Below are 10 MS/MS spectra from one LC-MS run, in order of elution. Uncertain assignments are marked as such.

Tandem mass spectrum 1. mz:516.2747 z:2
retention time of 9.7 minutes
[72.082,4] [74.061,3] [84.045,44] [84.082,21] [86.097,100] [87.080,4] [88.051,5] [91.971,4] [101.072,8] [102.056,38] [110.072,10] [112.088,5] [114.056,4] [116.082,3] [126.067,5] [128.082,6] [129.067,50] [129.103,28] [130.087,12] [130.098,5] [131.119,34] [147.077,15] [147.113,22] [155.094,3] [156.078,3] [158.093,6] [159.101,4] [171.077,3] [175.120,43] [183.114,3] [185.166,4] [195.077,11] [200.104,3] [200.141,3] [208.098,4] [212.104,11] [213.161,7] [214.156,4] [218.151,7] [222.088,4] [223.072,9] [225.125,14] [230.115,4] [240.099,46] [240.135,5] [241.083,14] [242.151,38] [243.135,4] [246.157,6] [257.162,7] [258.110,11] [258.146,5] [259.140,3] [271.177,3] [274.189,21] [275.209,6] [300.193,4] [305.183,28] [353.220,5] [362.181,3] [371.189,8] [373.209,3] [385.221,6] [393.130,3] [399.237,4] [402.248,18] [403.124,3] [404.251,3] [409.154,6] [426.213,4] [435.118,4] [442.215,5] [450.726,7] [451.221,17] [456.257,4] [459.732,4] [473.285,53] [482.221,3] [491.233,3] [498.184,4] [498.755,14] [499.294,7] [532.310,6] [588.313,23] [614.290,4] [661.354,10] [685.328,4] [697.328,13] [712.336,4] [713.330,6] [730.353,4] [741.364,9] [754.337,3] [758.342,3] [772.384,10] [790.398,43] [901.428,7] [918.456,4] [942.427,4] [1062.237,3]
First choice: LQEEEQKK
Confidence: 0.90
Error: +5.2 ppm; Share of listed intensity explained: 40%; Cleavages seen: 6 of 7
Interpreted peaks: 84.05 imm E-H2O, 84.08 imm K-NH3, 86.10 imm L/I, 101.07 imm Q, 102.06 imm E, 129.10 y1-H2O+, 130.09 y1-NH3+, 147.11 y1+, 214.16 a2+, 225.13 b2-NH3+, 242.15 b2+, 258.15 y4-NH3++, 275.21 y2+, 450.73 y7-H2O++, 451.22 y7-NH3++, 459.73 y7++, 482.22 b4-H2O+, 532.31 y4+, 661.35 y5+, 772.38 y6-H2O+, 790.40 y6+, 901.43 y7-NH3+, 918.46 y7+

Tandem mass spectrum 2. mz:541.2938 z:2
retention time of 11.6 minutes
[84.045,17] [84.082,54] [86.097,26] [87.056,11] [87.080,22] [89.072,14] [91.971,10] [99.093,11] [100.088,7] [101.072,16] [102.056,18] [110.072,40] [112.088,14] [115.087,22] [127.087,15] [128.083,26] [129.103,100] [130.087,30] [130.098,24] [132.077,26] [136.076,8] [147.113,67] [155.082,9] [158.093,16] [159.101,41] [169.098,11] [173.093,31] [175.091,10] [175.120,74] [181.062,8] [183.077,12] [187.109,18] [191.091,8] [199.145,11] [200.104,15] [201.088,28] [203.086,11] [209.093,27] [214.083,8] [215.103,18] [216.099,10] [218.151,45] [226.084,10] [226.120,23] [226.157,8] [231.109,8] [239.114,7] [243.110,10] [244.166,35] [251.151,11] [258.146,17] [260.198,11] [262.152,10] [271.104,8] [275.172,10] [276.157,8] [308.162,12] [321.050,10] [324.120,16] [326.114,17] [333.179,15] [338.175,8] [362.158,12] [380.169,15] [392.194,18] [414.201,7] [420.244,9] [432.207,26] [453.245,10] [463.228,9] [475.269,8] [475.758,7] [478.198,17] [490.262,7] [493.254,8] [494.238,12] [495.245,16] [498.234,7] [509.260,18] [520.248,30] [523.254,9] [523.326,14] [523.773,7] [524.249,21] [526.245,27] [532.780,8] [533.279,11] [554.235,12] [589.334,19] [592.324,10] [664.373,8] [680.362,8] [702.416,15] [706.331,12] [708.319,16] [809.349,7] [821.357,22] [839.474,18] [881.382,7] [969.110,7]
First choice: NQHLVSQQK
Confidence: 0.99
Error: +5.0 ppm; Share of listed intensity explained: 32%; Cleavages seen: 6 of 8; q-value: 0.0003
Interpreted peaks: 84.05 imm Q-NH3, 84.08 imm K-NH3, 86.10 imm L/I, 87.06 a1+, 101.07 imm Q, 110.07 imm H, 129.10 y1-H2O+, 130.09 y1-NH3+, 147.11 y1+, 226.08 b2-NH3+, 243.11 b2+, 258.15 y2-NH3+, 275.17 y2+, 362.16 b3-H2O+, 380.17 b3+, 420.24 y7++, 475.27 y8-H2O++, 475.76 y8-NH3++, 490.26 y4+, 493.25 b4+, 532.78 precursor-NH3++, 533.28 precursor-NH3++ 13C, 589.33 y5+, 592.32 b5+, 702.42 y6+, 839.47 y7+

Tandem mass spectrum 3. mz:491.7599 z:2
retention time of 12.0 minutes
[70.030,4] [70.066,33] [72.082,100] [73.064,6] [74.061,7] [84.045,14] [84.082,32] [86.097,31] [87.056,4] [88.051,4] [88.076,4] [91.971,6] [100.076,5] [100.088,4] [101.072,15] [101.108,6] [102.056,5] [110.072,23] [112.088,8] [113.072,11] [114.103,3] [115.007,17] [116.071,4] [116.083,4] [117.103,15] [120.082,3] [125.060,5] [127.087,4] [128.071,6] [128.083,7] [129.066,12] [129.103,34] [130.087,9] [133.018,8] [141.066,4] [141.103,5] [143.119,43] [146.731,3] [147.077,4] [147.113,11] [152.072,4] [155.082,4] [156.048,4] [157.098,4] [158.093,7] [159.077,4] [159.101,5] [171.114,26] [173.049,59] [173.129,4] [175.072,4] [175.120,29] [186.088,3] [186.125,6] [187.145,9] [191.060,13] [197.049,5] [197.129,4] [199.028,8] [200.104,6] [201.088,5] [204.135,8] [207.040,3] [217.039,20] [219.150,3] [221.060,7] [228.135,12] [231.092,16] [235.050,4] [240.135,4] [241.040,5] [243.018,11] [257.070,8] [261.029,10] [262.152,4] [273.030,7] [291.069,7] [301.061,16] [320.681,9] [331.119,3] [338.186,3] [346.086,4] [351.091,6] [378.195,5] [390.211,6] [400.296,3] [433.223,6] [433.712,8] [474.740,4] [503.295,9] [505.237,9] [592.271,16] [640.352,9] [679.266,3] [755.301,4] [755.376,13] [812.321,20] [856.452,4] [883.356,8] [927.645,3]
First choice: VQDHIQSR
Confidence: 0.99
Error: +6.2 ppm; Share of listed intensity explained: 30%; Cleavages seen: 6 of 7; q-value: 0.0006
Interpreted peaks: 72.08 imm V, 84.05 imm Q-NH3, 86.10 imm L/I, 101.07 imm Q, 110.07 imm H, 112.09 imm R-NH3, 158.09 y1-NH3+, 175.12 y1+, 228.14 b2+, 262.15 y2+, 320.68 y5++, 378.20 y6++, 390.21 y3+, 433.22 y7-H2O++, 433.71 y7-NH3++, 503.30 y4+, 640.35 y5+, 755.38 y6+

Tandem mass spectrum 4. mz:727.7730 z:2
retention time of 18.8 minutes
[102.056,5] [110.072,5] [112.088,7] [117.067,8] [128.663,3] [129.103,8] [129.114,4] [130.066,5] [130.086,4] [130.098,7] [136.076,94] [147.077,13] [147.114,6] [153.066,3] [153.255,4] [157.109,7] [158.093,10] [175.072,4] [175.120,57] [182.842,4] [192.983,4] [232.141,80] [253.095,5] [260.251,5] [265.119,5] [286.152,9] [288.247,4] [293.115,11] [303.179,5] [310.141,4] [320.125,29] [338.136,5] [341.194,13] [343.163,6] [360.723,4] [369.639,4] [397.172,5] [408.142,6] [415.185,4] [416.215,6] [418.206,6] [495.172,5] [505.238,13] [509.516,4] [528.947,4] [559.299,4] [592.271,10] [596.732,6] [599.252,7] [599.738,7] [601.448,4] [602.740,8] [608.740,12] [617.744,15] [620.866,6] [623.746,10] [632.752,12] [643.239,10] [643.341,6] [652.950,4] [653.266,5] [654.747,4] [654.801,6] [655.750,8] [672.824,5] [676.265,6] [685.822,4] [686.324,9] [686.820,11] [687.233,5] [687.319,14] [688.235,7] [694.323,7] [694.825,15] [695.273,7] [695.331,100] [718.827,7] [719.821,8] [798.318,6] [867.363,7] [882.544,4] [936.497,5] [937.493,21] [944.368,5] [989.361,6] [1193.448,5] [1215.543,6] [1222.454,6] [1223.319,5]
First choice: unidentified

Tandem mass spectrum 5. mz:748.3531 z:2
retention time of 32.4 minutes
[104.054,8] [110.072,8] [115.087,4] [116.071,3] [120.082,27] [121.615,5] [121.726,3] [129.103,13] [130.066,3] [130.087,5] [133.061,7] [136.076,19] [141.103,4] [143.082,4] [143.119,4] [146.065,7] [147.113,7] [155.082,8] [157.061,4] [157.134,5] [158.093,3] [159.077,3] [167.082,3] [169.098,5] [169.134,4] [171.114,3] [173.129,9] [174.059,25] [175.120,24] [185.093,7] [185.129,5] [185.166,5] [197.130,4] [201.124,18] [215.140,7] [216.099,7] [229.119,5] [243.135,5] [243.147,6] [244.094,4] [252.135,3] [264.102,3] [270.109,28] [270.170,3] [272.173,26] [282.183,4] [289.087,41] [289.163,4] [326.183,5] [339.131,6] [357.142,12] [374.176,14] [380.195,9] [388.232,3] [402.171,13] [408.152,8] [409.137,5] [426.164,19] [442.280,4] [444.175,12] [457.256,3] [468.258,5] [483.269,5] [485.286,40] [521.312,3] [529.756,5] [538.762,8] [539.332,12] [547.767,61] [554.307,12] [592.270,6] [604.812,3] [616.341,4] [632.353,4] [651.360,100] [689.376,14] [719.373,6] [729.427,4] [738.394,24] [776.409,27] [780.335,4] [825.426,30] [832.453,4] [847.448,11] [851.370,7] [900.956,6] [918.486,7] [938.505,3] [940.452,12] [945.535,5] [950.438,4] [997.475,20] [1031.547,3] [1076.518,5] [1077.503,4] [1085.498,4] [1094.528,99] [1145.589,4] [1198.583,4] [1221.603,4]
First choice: [Acetyl]-MDLPGDSSPPGQPR
Confidence: 0.99
Error: +9.6 ppm; Share of listed intensity explained: 58%; Cleavages seen: 12 of 13; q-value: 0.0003
Interpreted peaks: 104.05 imm M, 146.07 a1+, 155.08 int. PG, 158.09 y1-NH3+, 167.08 int. SP-H2O, 174.06 b1+, 175.12 y1+, 185.09 int. SP, 201.12 int. DL-CO, 229.12 int. DL, 252.14 int. PPG, 270.11 int. PGD, 272.17 y2+, 289.09 b2+, 357.14 int. PGDS, 374.18 a3+, 380.20 int. PPGQ, 402.17 b3+, 444.18 int. PGDSS, 457.26 y4+, 538.76 y11-H2O++, 547.77 y11++, 554.31 y5+, 651.36 y6+, 738.39 y7+, 825.43 y8+, 940.45 y9+, 997.48 y10+, 1076.52 y11-H2O+, 1077.50 y11-NH3+, 1094.53 y11+

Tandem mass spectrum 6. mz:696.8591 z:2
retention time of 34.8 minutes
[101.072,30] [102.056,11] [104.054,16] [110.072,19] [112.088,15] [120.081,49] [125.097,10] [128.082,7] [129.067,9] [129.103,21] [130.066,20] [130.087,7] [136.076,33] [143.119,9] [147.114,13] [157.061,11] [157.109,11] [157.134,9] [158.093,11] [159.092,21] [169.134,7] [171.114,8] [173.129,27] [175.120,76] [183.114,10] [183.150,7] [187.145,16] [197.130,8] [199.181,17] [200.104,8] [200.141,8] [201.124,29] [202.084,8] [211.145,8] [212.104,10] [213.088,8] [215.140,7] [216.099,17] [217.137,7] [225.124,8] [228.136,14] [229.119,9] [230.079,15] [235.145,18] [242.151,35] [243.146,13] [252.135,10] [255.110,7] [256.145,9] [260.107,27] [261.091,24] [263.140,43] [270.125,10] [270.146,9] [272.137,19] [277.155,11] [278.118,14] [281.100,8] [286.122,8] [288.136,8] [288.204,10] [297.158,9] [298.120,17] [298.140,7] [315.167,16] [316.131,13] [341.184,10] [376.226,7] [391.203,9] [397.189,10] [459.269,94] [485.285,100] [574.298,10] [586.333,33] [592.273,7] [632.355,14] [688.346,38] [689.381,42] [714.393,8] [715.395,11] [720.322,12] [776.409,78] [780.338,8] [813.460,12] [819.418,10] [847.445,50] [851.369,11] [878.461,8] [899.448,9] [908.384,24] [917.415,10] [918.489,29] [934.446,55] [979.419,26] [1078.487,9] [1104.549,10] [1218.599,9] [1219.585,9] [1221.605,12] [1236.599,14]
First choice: RFWSLEDGLNR
Confidence: 0.99
Error: +6.5 ppm; Share of listed intensity explained: 26%; Cleavages seen: 5 of 10; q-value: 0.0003
Interpreted peaks: 102.06 imm E, 112.09 imm R-NH3, 120.08 imm F, 157.11 y1-H2O+, 158.09 y1-NH3+, 159.09 imm W, 175.12 y1+, 272.14 y2-NH3+, 459.27 y4+, 574.30 y5+, 688.35 precursor-NH3++, 819.42 b6+, 917.42 b7-NH3+, 934.45 b7+, 1104.55 b9+, 1218.60 b10+, 1219.59 y10-NH3+, 1236.60 y10+

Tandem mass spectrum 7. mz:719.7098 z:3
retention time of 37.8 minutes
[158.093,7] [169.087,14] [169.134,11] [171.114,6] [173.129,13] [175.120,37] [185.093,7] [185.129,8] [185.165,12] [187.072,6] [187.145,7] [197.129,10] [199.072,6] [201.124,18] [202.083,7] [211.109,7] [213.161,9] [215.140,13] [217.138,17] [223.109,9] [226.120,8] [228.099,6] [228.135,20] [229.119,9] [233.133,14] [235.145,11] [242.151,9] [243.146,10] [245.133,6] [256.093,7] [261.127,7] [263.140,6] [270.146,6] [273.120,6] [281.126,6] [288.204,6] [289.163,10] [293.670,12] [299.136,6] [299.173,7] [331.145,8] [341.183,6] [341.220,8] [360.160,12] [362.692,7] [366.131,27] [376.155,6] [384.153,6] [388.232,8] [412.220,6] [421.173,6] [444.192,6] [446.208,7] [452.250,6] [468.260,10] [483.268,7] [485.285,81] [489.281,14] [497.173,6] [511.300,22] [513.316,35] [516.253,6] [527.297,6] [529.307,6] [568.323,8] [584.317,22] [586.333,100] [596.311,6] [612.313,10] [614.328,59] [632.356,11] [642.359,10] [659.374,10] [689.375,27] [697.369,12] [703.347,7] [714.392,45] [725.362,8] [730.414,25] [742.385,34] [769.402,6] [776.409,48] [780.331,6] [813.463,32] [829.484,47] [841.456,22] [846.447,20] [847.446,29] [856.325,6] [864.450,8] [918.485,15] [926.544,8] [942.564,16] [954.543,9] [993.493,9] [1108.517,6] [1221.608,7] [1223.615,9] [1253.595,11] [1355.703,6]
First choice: unassigned

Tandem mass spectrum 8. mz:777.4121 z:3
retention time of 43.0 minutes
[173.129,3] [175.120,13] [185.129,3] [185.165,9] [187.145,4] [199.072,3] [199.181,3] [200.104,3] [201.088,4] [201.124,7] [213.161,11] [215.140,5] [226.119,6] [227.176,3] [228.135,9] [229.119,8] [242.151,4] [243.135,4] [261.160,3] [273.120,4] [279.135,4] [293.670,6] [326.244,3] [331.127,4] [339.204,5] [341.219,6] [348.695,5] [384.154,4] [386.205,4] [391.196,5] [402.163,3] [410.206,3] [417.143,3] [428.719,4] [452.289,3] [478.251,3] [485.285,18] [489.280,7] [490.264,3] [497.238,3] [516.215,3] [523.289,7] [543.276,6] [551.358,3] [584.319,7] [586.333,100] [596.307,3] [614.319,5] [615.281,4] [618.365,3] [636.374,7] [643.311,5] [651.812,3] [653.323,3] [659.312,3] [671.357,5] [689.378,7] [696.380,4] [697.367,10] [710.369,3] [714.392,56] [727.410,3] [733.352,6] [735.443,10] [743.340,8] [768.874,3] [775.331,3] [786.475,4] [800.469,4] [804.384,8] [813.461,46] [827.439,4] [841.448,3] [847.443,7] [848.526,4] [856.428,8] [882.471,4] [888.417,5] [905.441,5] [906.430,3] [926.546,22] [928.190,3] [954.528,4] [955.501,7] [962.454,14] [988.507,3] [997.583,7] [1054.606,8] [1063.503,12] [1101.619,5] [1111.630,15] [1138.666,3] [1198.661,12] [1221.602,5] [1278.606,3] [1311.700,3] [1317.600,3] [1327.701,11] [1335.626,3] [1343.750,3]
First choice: PSPQLLVLFGSQTGTAQDVSER
Confidence: 0.99
Error: +9.9 ppm; Share of listed intensity explained: 16%; Cleavages seen: 15 of 21; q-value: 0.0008
Interpreted peaks: 175.12 y1+, 391.20 y3+, 410.21 b4+, 490.26 y4+, 523.29 b5+, 618.37 b6-H2O+, 636.37 b6+, 659.31 y13-H2O++, 733.35 y6+, 735.44 b7+, 804.38 y7+, 848.53 b8+, 888.42 y8-NH3+, 905.44 y8+, 962.45 y9+, 1063.50 y10+, 1278.61 y12+, 1317.60 y13-H2O+, 1335.63 y13+

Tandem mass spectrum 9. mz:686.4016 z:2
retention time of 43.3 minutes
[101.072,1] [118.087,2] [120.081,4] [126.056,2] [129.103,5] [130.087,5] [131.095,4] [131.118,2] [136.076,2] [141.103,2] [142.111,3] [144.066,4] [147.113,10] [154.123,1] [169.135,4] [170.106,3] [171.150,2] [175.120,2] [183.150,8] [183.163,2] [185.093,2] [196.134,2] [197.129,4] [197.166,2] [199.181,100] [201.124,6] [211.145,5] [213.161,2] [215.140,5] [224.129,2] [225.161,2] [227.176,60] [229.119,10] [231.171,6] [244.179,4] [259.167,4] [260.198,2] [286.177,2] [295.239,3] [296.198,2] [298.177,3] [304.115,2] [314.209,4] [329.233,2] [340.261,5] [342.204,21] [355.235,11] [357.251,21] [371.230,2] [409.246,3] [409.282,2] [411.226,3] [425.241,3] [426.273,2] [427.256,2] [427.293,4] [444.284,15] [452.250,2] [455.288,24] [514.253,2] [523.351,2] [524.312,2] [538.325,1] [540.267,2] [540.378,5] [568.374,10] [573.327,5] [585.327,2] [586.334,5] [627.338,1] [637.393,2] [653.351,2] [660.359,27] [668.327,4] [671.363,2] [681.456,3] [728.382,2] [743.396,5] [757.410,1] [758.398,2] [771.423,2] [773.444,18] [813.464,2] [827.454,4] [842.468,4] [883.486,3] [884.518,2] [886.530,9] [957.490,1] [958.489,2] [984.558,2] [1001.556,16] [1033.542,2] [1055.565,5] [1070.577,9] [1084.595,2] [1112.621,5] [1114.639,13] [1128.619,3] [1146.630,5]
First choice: KELIDDIERLK
Confidence: 0.90
Error: +8.5 ppm; Share of listed intensity explained: 9%; Cleavages seen: 5 of 10; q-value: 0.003
Interpreted peaks: 129.10 y1-H2O+, 130.09 y1-NH3+, 147.11 y1+, 260.20 y2+, 371.23 b3+, 827.45 b7+, 1001.56 y8+, 1114.64 y9+

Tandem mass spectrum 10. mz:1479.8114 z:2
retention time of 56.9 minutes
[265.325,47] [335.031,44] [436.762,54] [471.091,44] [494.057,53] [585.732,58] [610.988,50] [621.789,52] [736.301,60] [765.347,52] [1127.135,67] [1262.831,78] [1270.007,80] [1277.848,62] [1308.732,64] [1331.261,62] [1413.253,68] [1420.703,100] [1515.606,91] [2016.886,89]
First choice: no confident match

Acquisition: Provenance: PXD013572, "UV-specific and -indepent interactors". The origin of the sample is Homo sapiens. Sample conditions: strain: U2OS Flp-In/T-REx; material: cells, chromatin-enriched fraction; treatment: UV-C irradiation; dose: 20 J/m2; time: 1 h after UV; medium: DMEM with 10% fetal bovine serum. Protease for the digest: trypsin. Fragment spectra were generated by HCD and measured on Q Exactive.